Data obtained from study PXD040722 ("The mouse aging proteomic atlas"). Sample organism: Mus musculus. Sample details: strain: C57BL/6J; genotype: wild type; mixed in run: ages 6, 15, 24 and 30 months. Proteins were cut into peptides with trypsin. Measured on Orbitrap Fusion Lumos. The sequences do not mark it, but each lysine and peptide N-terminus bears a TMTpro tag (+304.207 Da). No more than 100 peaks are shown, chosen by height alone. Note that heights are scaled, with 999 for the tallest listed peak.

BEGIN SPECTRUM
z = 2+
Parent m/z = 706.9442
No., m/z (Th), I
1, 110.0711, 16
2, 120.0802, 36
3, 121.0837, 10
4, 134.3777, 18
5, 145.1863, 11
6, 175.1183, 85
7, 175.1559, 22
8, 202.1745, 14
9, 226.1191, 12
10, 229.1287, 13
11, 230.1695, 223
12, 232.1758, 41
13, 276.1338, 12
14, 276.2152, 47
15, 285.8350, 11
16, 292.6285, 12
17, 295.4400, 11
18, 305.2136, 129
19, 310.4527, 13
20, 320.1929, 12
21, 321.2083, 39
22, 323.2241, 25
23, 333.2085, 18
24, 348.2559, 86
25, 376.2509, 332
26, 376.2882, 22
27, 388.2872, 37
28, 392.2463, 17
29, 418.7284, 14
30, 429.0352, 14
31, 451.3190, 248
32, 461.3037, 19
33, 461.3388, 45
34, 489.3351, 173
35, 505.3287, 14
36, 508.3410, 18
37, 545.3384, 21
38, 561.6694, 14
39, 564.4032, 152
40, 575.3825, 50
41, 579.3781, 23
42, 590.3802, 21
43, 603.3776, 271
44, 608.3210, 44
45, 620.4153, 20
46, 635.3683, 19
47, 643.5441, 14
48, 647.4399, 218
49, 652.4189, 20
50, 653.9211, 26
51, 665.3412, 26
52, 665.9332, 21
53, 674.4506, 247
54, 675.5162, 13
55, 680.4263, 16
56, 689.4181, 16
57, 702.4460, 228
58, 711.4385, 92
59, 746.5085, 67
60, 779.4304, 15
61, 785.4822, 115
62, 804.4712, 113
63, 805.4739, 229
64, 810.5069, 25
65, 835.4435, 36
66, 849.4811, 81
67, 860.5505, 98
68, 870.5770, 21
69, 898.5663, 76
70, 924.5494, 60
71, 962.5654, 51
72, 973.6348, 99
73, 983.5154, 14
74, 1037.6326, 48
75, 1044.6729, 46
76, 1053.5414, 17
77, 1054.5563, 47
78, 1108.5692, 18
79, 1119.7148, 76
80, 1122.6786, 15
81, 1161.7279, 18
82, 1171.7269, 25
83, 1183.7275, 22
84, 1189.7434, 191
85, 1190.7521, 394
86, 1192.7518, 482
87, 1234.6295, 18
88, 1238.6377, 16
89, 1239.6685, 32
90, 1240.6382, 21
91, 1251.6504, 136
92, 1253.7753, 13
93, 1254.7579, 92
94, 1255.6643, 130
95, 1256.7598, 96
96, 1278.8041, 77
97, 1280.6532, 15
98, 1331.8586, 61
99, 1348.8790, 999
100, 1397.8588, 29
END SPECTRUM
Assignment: ALGGVM(+15.99)IK [40%] or ALGGVIM(+15.99)K [35%]
Precursor neutral mass: 1411.874 Da
What each peak is, assuming the first:
305.2136,cleaved tag
348.2559,a1
376.2509,b1
451.3190,y1
461.3388,a2
489.3351,b2
564.4032,y2
575.3825,a4
603.3776,b4
647.4399,y3-CH4SO
674.4506,a5
702.4460,b5
711.4385,y3
746.5085,y4-CH4SO
785.4822,b6-CH4SO
810.5069,y4
849.4811,b6
860.5505,y6-CH4SO
898.5663,b7-CH4SO
924.5494,y6
962.5654,b7
973.6348,y7-CH4SO
1037.6326,y7